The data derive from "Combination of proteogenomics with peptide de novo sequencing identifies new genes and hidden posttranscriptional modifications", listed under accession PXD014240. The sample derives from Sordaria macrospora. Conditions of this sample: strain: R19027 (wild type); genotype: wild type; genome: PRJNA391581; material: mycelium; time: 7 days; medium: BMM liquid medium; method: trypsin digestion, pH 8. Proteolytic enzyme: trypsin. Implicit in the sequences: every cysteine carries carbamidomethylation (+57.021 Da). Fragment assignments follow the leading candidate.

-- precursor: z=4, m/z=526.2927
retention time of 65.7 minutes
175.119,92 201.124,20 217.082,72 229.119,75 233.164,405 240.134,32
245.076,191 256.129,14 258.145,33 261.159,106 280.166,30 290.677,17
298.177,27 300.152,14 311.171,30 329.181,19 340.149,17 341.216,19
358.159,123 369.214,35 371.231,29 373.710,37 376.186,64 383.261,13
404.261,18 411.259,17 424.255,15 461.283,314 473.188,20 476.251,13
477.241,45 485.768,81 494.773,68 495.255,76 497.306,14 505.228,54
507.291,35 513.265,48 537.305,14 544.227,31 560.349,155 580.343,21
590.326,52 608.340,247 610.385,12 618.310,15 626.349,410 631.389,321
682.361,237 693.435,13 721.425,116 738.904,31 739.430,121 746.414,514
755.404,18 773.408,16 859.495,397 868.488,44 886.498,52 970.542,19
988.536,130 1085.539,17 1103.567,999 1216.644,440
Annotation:
175.119 y1 +R
404.261 y3 +TK
461.283 y4 +G
560.349 y5 +V
631.389 y6 +A
746.414 y7 +D
373.710 y7^2
859.495 y8 +L
988.536 y9 +E
494.773 y9^2
1103.567 y10 +D
1216.644 y11 +I
682.361 y12^2 +F
738.904 y13^2 +I
258.145 b2 +EK
329.181 b3 +A
513.265 b5 +PS
626.349 b6 +I
739.430 b7 +I
886.498 b8 +F
970.542 y9-H2O
485.768 y9-H2O^2
240.134 b2-H2O
311.171 b3-H2O
495.255 b5-H2O
608.340 b6-H2O
721.425 b7-H2O
868.488 b8-H2O
201.124 int SI
217.082 int DE-CO
229.119 int ID
233.164 int IF-CO
245.076 int DE
256.129 int APS
261.159 int IF
280.166 int PSI-H2O
298.177 int PSI
300.152 int LDA
340.149 int IDE-H2O
358.159 int IDE
369.214 int APSI
376.186 int FID
411.259 int PSII
473.188 int DELD
505.228 int FIDE
First choice: EKAPSIIFIDELDAVGTKR
Confidence: 0.99
PTMs: none
Chemical formula: C94H156N24O30
Error: -0.1 ppm
Share of listed intensity explained: 94%
Cleavages seen: 15 of 18
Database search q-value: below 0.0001
Species: Sordaria macrospora
Precursor neutral mass: 2101.142 Da